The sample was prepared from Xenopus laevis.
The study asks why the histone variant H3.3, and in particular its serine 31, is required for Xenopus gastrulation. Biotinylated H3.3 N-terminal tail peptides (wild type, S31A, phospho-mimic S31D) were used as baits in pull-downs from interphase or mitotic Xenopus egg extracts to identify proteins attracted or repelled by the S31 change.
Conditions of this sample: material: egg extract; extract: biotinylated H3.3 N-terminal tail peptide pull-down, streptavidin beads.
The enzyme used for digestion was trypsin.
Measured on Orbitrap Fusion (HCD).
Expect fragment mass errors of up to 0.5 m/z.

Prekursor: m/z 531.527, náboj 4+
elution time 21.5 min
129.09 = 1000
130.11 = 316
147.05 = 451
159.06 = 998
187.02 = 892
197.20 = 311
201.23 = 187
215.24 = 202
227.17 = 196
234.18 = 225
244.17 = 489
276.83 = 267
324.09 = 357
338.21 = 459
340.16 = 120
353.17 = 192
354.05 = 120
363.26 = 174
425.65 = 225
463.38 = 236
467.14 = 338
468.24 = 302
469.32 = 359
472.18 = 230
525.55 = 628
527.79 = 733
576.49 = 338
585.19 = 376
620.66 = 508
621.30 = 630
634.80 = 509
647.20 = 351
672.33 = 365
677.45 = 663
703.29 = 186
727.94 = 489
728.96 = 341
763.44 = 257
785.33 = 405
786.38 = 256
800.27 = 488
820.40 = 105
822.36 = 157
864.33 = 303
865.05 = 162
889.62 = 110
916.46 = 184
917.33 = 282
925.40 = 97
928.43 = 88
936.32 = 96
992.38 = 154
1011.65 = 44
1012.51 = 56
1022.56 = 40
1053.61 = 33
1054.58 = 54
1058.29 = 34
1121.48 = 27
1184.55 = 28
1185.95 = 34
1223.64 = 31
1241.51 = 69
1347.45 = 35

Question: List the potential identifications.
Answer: QLQDIATLADQRQAAHESK (confidence 99%)

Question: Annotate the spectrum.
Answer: y1-H2O = 129.09, y1 = 147.05, y2 = 234.18, b3-NH3 = 353.17, y3 = 363.26, b4-H2O = 467.14, y9(2+) = 527.79, y10(2+) = 585.19, y11(2+) = 621.30, y12(2+) or b12(2+) = 677.45, y13(2+) = 727.94, y14(2+) = 763.44, y15(2+) = 820.40, y9 = 1054.58, y11-NH3 = 1223.64

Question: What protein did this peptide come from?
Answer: Importin 7 S homeolog isoform X1 (ipo7.S, A0A8J0V8W0), residues 991 to 1009.

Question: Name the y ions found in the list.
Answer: y1, y2, y3, y9, y10, y11, y13, y14 and y15.

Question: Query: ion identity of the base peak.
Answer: The signal at m/z 129.09 is annotated y1-H2O: the last residue (K), charge 1+ after loss of water.